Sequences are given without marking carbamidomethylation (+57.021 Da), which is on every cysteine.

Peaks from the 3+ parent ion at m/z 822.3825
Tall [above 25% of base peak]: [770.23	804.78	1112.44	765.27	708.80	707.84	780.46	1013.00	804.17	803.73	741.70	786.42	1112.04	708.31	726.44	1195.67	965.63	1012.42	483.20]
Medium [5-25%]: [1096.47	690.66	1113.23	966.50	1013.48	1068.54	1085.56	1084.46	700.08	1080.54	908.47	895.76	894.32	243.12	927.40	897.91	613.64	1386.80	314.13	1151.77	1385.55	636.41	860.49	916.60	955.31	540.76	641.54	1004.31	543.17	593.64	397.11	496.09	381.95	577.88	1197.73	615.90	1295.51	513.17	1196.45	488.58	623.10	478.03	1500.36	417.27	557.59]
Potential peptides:
  LEAQGGRGGEEWDDGGAYENVKK (very strong)
Chemical formula: C104H157N31O39 | Precursor error: +0.1 ppm | Explained intensity: 25% | Cleavages seen: 10 of 22 | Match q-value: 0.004 | Order taken from the database: L1-E2, G5-E11, G16-A17, Y18-E19, N20-K23
Identified fragments: y4 = 488.58 | y6 = 780.46 | y8 = 908.47 | y9 = 965.63 | y10 = 1080.54 | y10^2 = 540.76 | y11 = 1195.67 | y19^2 = 1012.42 | y21^2 = 1112.44 | b2 = 243.12 | b3 = 314.13 | b11 = 1084.46 | b11^2 = 543.17 | b13 = 1385.55 | y7-H2O^2 = 417.27 | b10 or y17^2 = 955.31 | y9 iso1 = 966.50

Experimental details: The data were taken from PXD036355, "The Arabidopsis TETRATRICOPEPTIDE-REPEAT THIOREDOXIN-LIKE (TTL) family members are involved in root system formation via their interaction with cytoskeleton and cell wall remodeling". Source organism: Arabidopsis thaliana. The study examines how TTL3 and related TTL family members in Arabidopsis control lateral root formation, brassinosteroid response and cell wall properties. For proteomics, TTL3-GFP complexes were immunoprecipitated from seedlings and compared with free GFP controls to identify interacting proteins. Conditions of this sample: material: seedlings (2-week-old); extract: anti-GFP immunoprecipitate. The protease used was trypsin. Instrument of acquisition: Orbitrap Fusion. MS2 resolution: low (0.5 m/z tolerance).